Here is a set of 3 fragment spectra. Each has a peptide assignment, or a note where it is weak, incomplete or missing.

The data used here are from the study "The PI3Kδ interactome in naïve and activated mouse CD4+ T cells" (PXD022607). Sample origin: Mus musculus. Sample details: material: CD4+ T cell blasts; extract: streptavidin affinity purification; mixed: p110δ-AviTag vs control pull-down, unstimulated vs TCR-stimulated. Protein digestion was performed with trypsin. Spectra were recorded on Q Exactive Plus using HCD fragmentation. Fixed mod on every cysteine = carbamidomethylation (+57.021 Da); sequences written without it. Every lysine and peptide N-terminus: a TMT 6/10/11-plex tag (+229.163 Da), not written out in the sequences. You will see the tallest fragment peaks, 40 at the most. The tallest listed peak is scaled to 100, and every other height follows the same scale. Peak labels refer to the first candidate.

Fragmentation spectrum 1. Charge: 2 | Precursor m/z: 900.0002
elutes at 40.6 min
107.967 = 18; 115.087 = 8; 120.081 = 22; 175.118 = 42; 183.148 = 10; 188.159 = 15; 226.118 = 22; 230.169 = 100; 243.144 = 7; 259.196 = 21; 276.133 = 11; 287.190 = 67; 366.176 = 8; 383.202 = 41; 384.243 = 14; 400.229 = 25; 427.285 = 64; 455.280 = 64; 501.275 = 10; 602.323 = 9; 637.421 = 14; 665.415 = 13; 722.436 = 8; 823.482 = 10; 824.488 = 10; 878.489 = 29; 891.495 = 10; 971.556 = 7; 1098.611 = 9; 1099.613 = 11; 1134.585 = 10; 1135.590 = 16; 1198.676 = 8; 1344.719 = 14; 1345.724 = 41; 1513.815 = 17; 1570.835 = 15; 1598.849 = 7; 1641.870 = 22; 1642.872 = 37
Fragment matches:
mz,ion
120.081,immonium F
175.118,y1
226.118,internal PQ
230.169,intact tag
259.196,a1
276.133,internal FQ
287.190,b1
383.202,y3-NH3
384.243,b2
400.229,y3
427.285,a3
455.280,b3
501.275,y4
602.323,y5
637.421,a5
665.415,b5
722.436,b6
823.482,b7
891.495,prec-NH3^2
1098.611,b9
1099.613,b9 iso1
1134.585,y10
1344.719,y12
Likeliest peptide: GPAPLGTFQVTTPQR
Match probability: 0.99
Mass error: -4.5 ppm; Share of listed intensity explained: 69%; Bond coverage: 11 of 14

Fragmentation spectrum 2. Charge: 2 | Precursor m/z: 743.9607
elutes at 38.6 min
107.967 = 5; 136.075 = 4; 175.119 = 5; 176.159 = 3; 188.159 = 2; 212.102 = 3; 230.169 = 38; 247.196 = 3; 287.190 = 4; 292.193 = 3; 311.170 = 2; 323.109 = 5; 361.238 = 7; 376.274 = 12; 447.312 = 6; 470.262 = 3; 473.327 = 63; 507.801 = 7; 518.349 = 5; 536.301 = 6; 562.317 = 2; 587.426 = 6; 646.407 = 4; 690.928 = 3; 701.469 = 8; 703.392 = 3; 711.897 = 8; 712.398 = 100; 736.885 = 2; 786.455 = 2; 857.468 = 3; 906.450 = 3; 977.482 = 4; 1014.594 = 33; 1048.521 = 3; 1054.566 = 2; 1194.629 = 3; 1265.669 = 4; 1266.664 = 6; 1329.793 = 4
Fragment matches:
mz,ion
230.169,intact tag
376.274,y1
473.327,y2
507.801,b5^2
587.426,b1
701.469,b2
786.455,y5
1014.594,b5
Likeliest peptide: KNPTDPK
Match probability: 0.80

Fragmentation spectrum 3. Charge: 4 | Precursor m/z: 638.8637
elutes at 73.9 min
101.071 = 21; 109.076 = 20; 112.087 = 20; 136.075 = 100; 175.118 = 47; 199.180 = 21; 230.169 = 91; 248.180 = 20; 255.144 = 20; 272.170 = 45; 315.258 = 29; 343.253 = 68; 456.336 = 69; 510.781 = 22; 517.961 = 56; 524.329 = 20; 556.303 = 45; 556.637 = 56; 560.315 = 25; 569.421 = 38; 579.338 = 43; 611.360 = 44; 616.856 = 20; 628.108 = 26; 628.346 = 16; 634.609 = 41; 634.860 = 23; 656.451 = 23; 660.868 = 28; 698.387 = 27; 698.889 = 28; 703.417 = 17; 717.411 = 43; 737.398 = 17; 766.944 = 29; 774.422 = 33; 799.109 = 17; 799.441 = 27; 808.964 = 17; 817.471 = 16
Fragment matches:
mz,ion
101.071,immonium Q
112.087,immonium R-NH3
136.075,immonium Y
175.118,y1
230.169,intact tag
255.144,y2-NH3
272.170,y2
315.258,a1
343.253,b1
456.336,b2
510.781,y8^2
517.961,y12^3
524.329,y4-NH3
556.303,y13^3
556.637,y13^3 iso1
560.315,y9^2
569.421,b3
579.338,b8^2
611.360,y5-NH3
616.856,y10^2
634.609,prec-NH3^4
634.860,prec-NH3^4 iso1
656.451,b4
660.868,b9^2
698.387,y11^2
698.889,y11^2 iso1
717.411,b10^2
737.398,y18^3
766.944,b11^2
774.422,y6-NH3
817.471,b12^2
Likeliest peptide: IILSTEDRYIVTQYSLRPR
Match probability: 0.99
Mass error: -2.7 ppm; Share of listed intensity explained: 87%; Bond coverage: 13 of 18